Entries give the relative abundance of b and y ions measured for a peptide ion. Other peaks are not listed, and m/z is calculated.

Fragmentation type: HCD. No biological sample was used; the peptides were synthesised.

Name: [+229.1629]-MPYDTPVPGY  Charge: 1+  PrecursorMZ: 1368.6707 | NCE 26
336.155 11 y3
361.211 15 b1
532.277 4 y5
621.327 7 b3
633.324 2 y6
736.354 71 b4
837.401 49 b5
934.454 7 b6
1008.467 29 y9
1033.523 100 b7
1130.575 3 b8
1187.597 26 b9

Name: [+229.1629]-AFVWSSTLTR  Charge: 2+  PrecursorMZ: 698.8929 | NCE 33
175.119 86 y1
276.167 12 y2
301.207 100 b1
389.251 7 y3
448.276 75 b2
547.344 88 b3
577.330 14 y5
664.362 33 y6
733.423 35 b4
820.456 22 b5
850.442 65 y7
907.488 16 b6
949.510 36 y8
1008.535 26 b7
1096.579 48 y9
1121.619 15 b8
1222.667 18 b9

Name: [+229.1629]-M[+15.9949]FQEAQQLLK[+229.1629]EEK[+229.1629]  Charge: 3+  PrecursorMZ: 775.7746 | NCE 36
376.276 100 y1
377.206 27 b1
496.313 36 y4++
505.318 50 y2
524.274 14 b2
552.855 36 y5++
609.397 36 y6++
634.361 68 y3
652.333 9 b3
673.426 23 y7++
737.456 27 y8++
772.974 64 y9++
781.375 23 b4
837.496 32 y10++
846.481 14 b10++
852.412 18 b5
901.525 36 y11++
911.003 9 b11++
975.059 77 y12++
980.471 14 b6
1104.703 50 y5
1108.529 9 b7
1217.787 23 y6
1221.614 9 b8
1345.846 14 y7
1473.904 5 y8
1544.941 5 y9
1949.111 9 y12
1950.041 9 b12

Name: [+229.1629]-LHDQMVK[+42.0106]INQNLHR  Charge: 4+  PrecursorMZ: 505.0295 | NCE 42
156.593 2 y2++
175.119 32 y1
240.660 10 b2++
298.174 15 b3++
312.178 15 y2
343.254 15 b1
362.203 100 b4++
425.262 11 y3
427.723 31 b5++
477.257 10 b6++
480.313 9 b2
539.305 13 y4
562.310 5 b7++
595.340 27 b3
667.363 7 y5
723.399 14 b4
781.406 9 y6
854.439 11 b5
894.490 4 y7
953.508 10 b6
1064.596 2 y8
1123.613 1 b7

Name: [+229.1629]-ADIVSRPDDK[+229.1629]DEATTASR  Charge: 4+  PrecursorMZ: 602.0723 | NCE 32
175.119 27 y1
262.151 2 y2
301.207 4 b1
333.188 3 y3
416.234 50 b2
434.236 4 y4
436.264 37 b6++
484.790 2 b7++
512.256 10 y12+++
519.300 4 b10+++
529.318 28 b3
535.283 5 y5
542.303 57 b8++
557.642 90 b11+++
599.817 43 b9++
600.656 24 b12+++
604.328 50 y9++
606.321 14 y6
624.335 10 b13+++
626.324 4 y15+++
628.387 17 b4
658.018 9 b14+++
661.841 55 y10++
664.018 100 y16+++
691.700 12 b15+++
702.361 8 y17+++
715.379 26 b16+++
719.355 7 y11++
735.363 43 y7
744.390 43 b17+++
767.881 69 y12++
850.390 4 y8

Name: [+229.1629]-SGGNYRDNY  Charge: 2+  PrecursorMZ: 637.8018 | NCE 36
182.081 6 y1
296.124 5 y2
317.202 20 b1
374.224 12 b2
431.245 23 b3
432.730 28 b6++
490.243 76 b7++
545.288 100 b4
547.265 27 b8++
567.252 9 y4
708.351 55 b5
730.315 8 y5
901.380 8 y7
958.401 39 y8